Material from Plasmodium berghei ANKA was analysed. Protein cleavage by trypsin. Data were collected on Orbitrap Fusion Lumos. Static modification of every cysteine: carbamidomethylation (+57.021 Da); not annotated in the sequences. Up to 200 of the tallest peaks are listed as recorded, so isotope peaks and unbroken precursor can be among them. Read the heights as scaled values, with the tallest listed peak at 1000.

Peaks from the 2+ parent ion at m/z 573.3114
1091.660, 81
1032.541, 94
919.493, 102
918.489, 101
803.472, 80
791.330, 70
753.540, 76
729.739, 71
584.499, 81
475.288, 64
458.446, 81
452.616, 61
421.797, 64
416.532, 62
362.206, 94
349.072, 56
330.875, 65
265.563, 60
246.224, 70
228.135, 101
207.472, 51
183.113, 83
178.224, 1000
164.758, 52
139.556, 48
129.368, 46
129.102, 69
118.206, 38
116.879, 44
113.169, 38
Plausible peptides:
1) INDSIQINTK: very high
Precursor error: -0.5 ppm | Bonds covered: 5 of 9 | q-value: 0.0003 | Organism: Plasmodium berghei | Residues whose order the peaks leave open: S4-Q6, N8-K10
Fragment ions:
m/z 919.493: y8 iso1
m/z 918.489: y8
m/z 228.135: b2
m/z 1032.541: y9
m/z 362.206: y3
m/z 803.472: y7
m/z 129.102: y1-H2O
m/z 475.288: y4